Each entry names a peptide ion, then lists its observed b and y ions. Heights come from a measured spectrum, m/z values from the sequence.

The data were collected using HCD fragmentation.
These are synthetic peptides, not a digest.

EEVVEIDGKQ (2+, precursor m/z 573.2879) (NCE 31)
	147.08 (20.0) y1
	259.09 (100.0) b2
	275.17 (11.0) y2
	332.19 (32.0) y3
	358.16 (38.0) b3
	394.71 (6.0) y7++
	444.25 (4.0) y8++
	447.22 (44.0) y4
	457.23 (13.0) b4
	560.30 (52.0) y5
	586.27 (7.0) b5
	689.35 (83.0) y6
	788.41 (58.0) y7
	887.48 (32.0) y8

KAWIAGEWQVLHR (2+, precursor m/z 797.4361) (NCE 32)
	175.12 (29.0) y1
	200.14 (10.0) b2
	312.18 (12.0) y2
	386.22 (18.0) b3
	425.26 (17.0) y3
	499.30 (14.0) b4
	524.33 (10.0) y4
	570.34 (9.0) b5
	652.39 (9.0) y5
	697.87 (9.0) y11++
	733.39 (8.0) y12++
	838.47 (19.0) y6
	942.48 (6.0) b8
	967.51 (12.0) y7
	1024.53 (57.0) y8
	1095.57 (100.0) y9
	1208.65 (46.0) y10
	1282.69 (5.0) b11
	1394.73 (16.0) y11
	1465.77 (19.0) y12

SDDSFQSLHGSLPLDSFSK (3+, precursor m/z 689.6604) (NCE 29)
	147.11 (14.0) y1
	203.07 (63.0) b2
	234.14 (14.0) y2
	318.09 (29.0) b3
	381.21 (5.0) y3
	397.21 (28.0) y7++
	405.13 (7.0) b4
	468.25 (27.0) y4
	583.27 (7.0) y5
	594.31 (30.0) y11++
	694.36 (25.0) y13++
	758.39 (33.0) y14++
	793.41 (68.0) y7
	831.93 (59.0) y15++
	875.44 (69.0) y16++
	932.96 (100.0) y17++
	990.47 (23.0) y18++
	1050.55 (36.0) y10
	1161.48 (6.0) b11
	1187.61 (30.0) y11
	1387.72 (5.0) y13

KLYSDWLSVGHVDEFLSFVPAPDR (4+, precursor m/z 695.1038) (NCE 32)
	175.12 (10.0) y1
	242.19 (1.0) b2
	278.15 (22.0) y5++
	327.68 (2.0) y6++
	387.20 (11.0) y3
	405.25 (1.0) b3
	458.24 (4.0) y4
	555.29 (100.0) y5
	607.31 (3.0) b5
	643.83 (2.0) b11++
	654.36 (5.0) y6
	659.66 (2.0) b17+++
	693.36 (3.0) b12++
	750.88 (4.0) b13++
	793.39 (2.0) b6
	801.43 (3.0) y7
	815.40 (15.0) b14++
	888.46 (3.0) y8
	888.93 (15.0) b15++
	906.47 (2.0) b7
	945.48 (6.0) b16++
	988.99 (6.0) b17++
	1062.53 (3.0) b18++

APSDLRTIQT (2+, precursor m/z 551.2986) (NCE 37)
	120.07 (19.0) y1
	169.10 (23.0) b2
	248.12 (6.0) y2
	256.13 (3.0) b3
	371.16 (3.0) b4
	515.78 (10.0) y9++
	618.36 (7.0) y5
	640.34 (4.0) b6
	731.44 (67.0) y6
	741.39 (13.0) b7
	846.47 (28.0) y7
	854.47 (17.0) b8
	933.50 (100.0) y8
	982.53 (4.0) b9
	1030.55 (12.0) y9

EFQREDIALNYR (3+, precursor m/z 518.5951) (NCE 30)
	175.12 (12.0) y1
	277.12 (3.0) b2
	283.16 (6.0) y4++
	318.68 (2.0) y5++
	338.18 (12.0) y2
	403.18 (2.0) b6++
	452.23 (71.0) y3
	565.31 (93.0) y4
	575.30 (14.0) y9++
	636.35 (100.0) y5
	639.33 (37.0) y10++
	712.87 (8.0) y11++
	749.43 (13.0) y6
	805.35 (41.0) b6
	864.46 (3.0) y7
	918.43 (8.0) b7
	989.47 (9.0) b8

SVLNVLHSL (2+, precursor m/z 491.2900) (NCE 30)
	110.07 (7.0) Imm-H
	132.10 (3.0) y1
	187.11 (71.0) b2
	219.13 (4.0) y2
	300.19 (9.0) b3
	356.19 (54.0) y3
	398.24 (12.0) y7++
	414.23 (5.0) b4
	469.28 (32.0) y4
	513.30 (4.0) b5
	568.35 (25.0) y5
	682.39 (62.0) y6
	795.47 (100.0) y7

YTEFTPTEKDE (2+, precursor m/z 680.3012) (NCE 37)
	148.06 (6.8) y1
	263.09 (5.4) y2
	265.12 (29.7) b2
	311.14 (2.7) y5++
	359.67 (10.8) y6++
	391.18 (54.1) y3
	394.16 (10.8) b3
	520.22 (24.3) y4
	541.23 (2.7) b4
	621.27 (16.2) y5
	718.33 (100.0) y6
	819.37 (27.0) y7
	966.44 (8.1) y8
	1095.48 (8.1) y9
	1196.53 (2.7) y10

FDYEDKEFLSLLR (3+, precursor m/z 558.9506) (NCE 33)
	175.12 (19.0) y1
	244.66 (1.0) y4++
	263.10 (38.0) b2
	288.20 (16.0) y2
	301.21 (1.0) y5++
	401.29 (18.0) y3
	426.17 (3.0) b3
	488.32 (100.0) y4
	503.31 (15.0) y8++
	555.21 (2.0) b4
	560.82 (21.0) y9++
	601.40 (41.0) y5
	625.34 (12.0) y10++
	670.24 (2.0) b5
	706.87 (46.0) y11++
	748.47 (42.0) y6
	764.39 (35.0) y12++
	798.33 (2.0) b6
	877.51 (34.0) y7
	927.37 (10.0) b7
	1005.61 (7.0) y8
	1074.44 (6.0) b8
	1120.64 (11.0) y9
	1249.68 (3.0) y10